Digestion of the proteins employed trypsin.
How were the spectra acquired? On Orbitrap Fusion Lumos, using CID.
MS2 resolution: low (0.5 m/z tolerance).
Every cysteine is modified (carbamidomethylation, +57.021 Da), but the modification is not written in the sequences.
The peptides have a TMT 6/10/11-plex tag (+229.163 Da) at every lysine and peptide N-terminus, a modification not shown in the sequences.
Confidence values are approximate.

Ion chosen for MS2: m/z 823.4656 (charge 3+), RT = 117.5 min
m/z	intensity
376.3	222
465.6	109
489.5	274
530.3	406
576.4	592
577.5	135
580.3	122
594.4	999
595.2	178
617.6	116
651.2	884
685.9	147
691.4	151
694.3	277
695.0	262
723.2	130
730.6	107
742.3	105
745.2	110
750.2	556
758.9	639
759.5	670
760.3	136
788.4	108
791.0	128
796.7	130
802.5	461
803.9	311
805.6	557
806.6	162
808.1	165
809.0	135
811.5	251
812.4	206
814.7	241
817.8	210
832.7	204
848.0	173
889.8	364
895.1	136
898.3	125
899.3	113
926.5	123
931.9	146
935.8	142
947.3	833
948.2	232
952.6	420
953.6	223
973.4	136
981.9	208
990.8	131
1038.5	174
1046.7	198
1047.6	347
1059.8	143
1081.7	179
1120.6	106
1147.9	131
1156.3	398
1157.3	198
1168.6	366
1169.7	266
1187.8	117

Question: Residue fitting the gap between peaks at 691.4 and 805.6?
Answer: A residue mass of 114.0, that of asparagine (N), matches the observed gap of 114.2.

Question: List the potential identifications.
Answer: KETLEQLSEFNDSLK (prob. 99%)

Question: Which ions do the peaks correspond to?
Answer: y1 = 376.3; y2 = 489.5; b5++ = 530.3; y3 = 576.4; y3 iso1 = 577.5; b6++ = 594.4; b7++ = 651.2; y4 = 691.4; b9-H2O++ = 750.2; b9++ = 758.9; y5 = 805.6; y5 iso1 = 806.6; b10++ = 832.7; b11++ = 889.8; b12++ = 947.3; y6 = 952.6; y6 iso1 = 953.6; b13++ = 990.8; b5 = 1059.8; y7 = 1081.7; y8 = 1168.6; y8 iso1 = 1169.7; b6 = 1187.8

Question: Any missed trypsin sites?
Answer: n = 1; after K1.

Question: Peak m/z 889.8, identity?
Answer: The signal at m/z 889.8 is annotated b11++: the first 11 residues (KETLEQLSEFN), charge 2+.

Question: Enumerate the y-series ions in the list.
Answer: y1, y2, y3, y4, y5, y6, y7 and y8.